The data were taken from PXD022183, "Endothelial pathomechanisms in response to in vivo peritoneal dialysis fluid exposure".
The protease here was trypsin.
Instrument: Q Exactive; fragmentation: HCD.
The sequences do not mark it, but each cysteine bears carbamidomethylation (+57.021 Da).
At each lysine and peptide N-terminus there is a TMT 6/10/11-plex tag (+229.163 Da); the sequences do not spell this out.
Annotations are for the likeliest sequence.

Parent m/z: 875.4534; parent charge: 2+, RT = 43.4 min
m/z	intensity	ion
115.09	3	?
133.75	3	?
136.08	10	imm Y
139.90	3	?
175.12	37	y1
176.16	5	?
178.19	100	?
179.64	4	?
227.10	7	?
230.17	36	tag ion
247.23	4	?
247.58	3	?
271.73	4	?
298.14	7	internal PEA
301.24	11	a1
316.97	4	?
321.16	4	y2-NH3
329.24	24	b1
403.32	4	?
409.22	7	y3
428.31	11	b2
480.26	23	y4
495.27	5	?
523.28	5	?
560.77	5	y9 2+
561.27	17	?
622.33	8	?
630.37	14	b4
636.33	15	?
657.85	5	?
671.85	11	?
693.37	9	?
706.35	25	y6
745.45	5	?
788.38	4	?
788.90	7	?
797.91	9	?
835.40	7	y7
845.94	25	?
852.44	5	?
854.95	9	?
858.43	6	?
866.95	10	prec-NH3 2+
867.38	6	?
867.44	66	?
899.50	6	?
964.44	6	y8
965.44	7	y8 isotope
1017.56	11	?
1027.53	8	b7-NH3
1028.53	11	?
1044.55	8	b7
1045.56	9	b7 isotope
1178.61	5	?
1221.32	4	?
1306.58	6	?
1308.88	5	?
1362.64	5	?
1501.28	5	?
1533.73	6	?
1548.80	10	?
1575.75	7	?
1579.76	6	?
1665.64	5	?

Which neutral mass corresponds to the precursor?
1748.892 Da, where the mass equals 2 times (m/z − 1.00728).

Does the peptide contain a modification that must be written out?
None.

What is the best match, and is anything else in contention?
VVSDREEPEAAYR
Confidence in the match: 0.99

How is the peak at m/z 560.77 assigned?
The annotation at m/z 560.77 is y9 2+, which stands for the last 9 residues (REEPEAAYR), charge 2+.

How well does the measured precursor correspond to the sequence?
Referenced to the computed m/z of 875.4521, the error is +1.5 ppm.